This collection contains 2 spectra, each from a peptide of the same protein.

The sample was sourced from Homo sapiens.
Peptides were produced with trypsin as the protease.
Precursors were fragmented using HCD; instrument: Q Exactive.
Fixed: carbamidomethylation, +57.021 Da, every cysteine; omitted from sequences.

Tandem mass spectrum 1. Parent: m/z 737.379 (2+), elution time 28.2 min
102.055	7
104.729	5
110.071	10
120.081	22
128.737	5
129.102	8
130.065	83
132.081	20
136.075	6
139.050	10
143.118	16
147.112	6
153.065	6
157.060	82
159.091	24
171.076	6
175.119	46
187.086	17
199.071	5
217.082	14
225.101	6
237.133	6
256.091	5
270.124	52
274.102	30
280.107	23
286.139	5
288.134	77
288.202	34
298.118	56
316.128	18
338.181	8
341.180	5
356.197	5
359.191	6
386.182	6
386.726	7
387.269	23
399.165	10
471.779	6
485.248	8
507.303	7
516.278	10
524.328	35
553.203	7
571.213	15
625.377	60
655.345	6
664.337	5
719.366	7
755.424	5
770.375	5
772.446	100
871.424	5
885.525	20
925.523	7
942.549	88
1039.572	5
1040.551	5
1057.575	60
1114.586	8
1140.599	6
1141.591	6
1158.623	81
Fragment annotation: 175.119 (y1 +R), 288.202 (y2 +L), 387.269 (y3 +V), 524.328 (y4 +H), 625.377 (y5 +T), 772.446 (y6 +F), 386.726 (y6^2), 885.525 (y7 +L), 942.549 (y8 +G), 471.779 (y8^2), 1057.575 (y9 +D), 1158.623 (y10 +T), 316.128 (b2 +EW), 507.303 (y4-17), 755.424 (y6-17), 925.523 (y8-17), 1039.572 (y9-18), 1040.551 (y9-17), 1141.591 (y10-17), 664.337 (y11-17^2), 298.118 (b2-18), 399.165 (b3-18), 571.213 (b5-18), 102.055 (a1), 288.134 (a2), 199.071 (internal-TD-18), 217.082 (internal-TD), 237.133 (internal-HV), 256.091 (internal-TDG-18), 274.102 (internal-TDG), 286.139 (internal-DGL), 338.181 (internal-THV), 386.182 (internal-FTH), 485.248 (internal-FTHV), 110.071 (H immonium), 120.081 (F immonium), 159.091 (W immonium)
Top candidate: EWTDGLFTHVLR 0.99

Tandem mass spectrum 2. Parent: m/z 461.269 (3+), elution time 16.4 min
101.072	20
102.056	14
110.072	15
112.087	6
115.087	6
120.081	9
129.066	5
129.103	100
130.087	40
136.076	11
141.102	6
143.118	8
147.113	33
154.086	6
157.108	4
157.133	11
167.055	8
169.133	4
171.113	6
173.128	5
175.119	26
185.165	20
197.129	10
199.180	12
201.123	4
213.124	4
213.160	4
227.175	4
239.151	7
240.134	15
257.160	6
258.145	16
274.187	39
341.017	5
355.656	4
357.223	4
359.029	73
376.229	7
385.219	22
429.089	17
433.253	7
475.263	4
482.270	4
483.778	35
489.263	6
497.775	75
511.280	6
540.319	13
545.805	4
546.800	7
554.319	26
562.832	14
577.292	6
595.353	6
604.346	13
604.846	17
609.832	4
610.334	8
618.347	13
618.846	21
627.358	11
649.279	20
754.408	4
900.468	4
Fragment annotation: 147.113 (y1 +K), 385.219 (b3 +RVE), 482.270 (b4 +P), 595.353 (b5 +L), 376.229 (b6^2 +R), 433.253 (b7^2 +N), 497.775 (b8^2 +E), 554.319 (b9^2 +L), 618.347 (b10^2 +Q), 129.103 (y1-18), 130.087 (y1-17), 257.160 (y2-18), 258.145 (y2-17), 604.346 (y10-18^2), 239.151 (b2-17), 120.081 (b2-17^2), 489.263 (b8-17^2), 545.805 (b9-17^2), 609.832 (b10-17^2), 357.223 (a3), 610.334 (internal-PLRNE), 101.072 (Q immonium), 102.056 (E immonium), 112.087 (R-17 immonium), 604.846 (y10-18^2 M+1)
Top candidate: RVEPLRNELQK 0.99

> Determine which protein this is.
Cytoplasmic dynein 1 heavy chain 1 (DYNC1H1, Q14204).